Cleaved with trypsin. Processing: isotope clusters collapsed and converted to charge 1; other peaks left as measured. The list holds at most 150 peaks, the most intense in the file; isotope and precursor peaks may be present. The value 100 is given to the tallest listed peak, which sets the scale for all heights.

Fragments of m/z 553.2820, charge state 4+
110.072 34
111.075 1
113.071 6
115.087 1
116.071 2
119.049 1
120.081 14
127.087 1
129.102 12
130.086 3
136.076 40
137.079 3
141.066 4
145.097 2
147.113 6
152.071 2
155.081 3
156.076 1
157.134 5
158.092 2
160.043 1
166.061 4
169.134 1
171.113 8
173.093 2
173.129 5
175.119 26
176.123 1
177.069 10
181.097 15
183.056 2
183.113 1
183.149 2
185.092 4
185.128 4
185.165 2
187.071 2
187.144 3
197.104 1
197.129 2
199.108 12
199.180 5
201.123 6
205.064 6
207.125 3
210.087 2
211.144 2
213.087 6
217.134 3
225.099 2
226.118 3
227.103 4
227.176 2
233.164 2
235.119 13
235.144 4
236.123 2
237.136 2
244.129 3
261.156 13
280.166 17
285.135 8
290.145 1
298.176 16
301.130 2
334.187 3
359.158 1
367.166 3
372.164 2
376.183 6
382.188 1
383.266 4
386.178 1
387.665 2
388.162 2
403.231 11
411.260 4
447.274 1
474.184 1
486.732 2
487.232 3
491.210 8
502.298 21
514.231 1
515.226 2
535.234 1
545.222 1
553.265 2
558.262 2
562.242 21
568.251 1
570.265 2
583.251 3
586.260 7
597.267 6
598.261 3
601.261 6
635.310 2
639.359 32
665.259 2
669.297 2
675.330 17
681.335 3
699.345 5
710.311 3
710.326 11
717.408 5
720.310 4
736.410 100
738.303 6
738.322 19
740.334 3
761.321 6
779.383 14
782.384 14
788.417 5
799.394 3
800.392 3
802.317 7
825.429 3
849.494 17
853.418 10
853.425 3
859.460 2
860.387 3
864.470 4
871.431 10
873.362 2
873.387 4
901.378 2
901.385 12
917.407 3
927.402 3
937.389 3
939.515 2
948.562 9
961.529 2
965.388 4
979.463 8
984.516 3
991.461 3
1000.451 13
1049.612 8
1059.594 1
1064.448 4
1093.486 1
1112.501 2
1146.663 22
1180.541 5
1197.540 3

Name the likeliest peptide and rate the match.
M[Oxidation]GPEFSHYVPTVLPHVIDR
Confidence: very high

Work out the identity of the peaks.
110.072 H immonium, 111.075 H immonium isotope, 120.081 F immonium, 127.087 int GP-CO, 136.076 Y immonium, 137.079 Y immonium isotope, 141.066 b2-CH4SO, 155.081 int GP, 158.092 y1-NH3, 169.134 int VP-CO, 171.113 int PT-CO, 173.129 int TV-CO, 175.119 y1, 176.123 y1 isotope, 177.069 a2, 181.097 int PT-H2O, 183.113 int TV-H2O, 183.149 int LP-CO, 197.104 int SH-CO, 197.129 int VP, 199.108 int PT, 201.123 int TV, 205.064 b2, 207.125 int PH-CO, 211.144 int LP, 225.099 int SH, 227.103 int PE, 235.119 int PH, 236.123 int PH isotope, 237.136 int HV, 280.166 int VPT-H2O, 290.145 y2, 298.176 int VPT, 301.130 int HY, 334.187 int PHV, 372.164 int FSH, 388.162 int SHY, 403.231 y3, 411.260 int PTVL, 447.274 int VLPH, 474.184 b8-H2O++, 487.232 int SHYV, 502.298 y4, 514.231 b5-CH4SO, 535.234 int FSHY, 598.261 int PEFSH, 601.261 b6-CH4SO, 639.359 y5, 665.259 b6, 736.410 y6, 738.322 b7-CH4SO, 761.321 int PEFSHY, 802.317 b7, 849.494 y7, 901.385 b8-CH4SO, 937.389 a8, 948.562 y8, 965.388 b8, 1000.451 b9-CH4SO, 1049.612 y9, 1064.448 b9, 1146.663 y10

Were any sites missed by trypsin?
Missed cleavages: none.

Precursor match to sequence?
The calculated m/z is 553.2820, so the error is -0.1 ppm.

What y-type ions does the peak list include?
y1, y2, y3, y4, y5, y6, y7, y8, y9 and y10.